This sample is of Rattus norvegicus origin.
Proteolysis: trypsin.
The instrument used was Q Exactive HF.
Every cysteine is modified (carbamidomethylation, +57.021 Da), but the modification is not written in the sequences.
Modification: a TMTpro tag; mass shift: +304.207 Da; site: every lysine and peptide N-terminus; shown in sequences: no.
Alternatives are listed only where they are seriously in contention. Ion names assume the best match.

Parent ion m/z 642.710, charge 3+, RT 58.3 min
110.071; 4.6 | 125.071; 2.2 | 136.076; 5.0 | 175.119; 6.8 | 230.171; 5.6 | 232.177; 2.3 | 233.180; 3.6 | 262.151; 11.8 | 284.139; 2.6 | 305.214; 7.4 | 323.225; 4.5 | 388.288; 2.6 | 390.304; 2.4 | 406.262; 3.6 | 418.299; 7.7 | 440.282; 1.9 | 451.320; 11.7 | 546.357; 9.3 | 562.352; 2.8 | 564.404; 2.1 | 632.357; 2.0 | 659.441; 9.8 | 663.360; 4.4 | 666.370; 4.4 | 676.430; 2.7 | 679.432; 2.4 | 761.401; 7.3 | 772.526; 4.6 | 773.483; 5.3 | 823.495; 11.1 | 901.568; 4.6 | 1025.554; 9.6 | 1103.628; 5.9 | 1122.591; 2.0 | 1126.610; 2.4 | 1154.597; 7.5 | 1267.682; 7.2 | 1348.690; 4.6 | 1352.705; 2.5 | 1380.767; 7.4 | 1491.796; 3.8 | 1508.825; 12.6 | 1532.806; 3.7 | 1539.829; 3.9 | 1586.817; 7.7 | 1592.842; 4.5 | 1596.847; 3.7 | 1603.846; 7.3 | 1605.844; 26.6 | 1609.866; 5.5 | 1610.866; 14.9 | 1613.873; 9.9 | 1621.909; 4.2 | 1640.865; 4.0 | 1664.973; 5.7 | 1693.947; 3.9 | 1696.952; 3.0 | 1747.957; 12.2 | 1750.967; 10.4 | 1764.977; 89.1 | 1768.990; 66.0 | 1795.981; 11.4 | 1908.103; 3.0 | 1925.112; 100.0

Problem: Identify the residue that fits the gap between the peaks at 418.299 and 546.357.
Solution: Here the gap is 128.058, a match for glutamine (Q) with its residue mass of 128.059.

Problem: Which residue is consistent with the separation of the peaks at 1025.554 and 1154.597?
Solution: The difference is 129.043, which corresponds to glutamate (E), residue mass 129.043.

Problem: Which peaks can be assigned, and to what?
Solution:
- y1, 175.119
- y2, 262.151
- intact tag, 305.214
- a1, 390.304
- b1, 418.299
- b2, 546.357
- b3, 659.441
- b4, 772.526
- y4, 823.495
- b5, 901.568
- y6, 1025.554
- b7, 1103.628
- y7, 1154.597
- y8, 1267.682
- y9, 1380.767
- y10-NH3, 1491.796
- y10, 1508.825
- b9, 1664.973

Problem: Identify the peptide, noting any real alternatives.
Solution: LQLLESDKESR 0.99